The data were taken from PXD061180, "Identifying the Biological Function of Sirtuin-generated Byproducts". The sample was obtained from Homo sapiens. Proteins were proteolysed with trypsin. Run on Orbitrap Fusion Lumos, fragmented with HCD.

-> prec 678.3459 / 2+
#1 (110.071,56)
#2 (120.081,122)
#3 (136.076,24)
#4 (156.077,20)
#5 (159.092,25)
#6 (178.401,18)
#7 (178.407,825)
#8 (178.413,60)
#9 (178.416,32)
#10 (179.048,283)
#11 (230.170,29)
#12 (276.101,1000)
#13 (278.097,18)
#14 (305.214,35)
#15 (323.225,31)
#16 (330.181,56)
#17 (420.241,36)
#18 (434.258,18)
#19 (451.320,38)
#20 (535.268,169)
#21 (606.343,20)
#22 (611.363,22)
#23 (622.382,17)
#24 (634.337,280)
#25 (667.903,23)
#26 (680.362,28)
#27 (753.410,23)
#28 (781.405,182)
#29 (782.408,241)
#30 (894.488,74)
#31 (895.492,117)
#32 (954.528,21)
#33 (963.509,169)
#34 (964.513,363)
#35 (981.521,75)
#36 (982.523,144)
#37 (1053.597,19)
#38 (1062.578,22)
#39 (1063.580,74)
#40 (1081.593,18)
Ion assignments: 120.08 (imm F) | 179.05 (y1) | 276.10 (y2) | 305.21 (whole tag) | 420.24 (b1) | 535.27 (b2) | 606.34 (a3) | 634.34 (b3) | 753.41 (a4) | 781.41 (b4) | 894.49 (b5) | 963.51 (b6-H2O) | 981.52 (b6) | 1062.58 (b7-H2O)
Peptide matches:
  [TMTpro]-DDVFLSVPC[Carbamidomethyl], probability 0.99
Modified residues: a TMTpro tag on the N-terminus and carbamidomethylation on C9
Formula: C54[13C]7H95N11[15N]2O19S
Calculated monoisotopic mass: 1354.6763 Da
Error: +0.7 ppm
Intensity explained: 52%
Cleavages seen: 8 of 8
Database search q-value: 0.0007
Protein match: L-lactate dehydrogenase A chain (LDHA, P00338)
Location: 285-293
Organism: Homo sapiens
Neutral mass: 1354.677 Da
Specificity: one end was not made by the enzyme
Order not fixed by the main ion series: none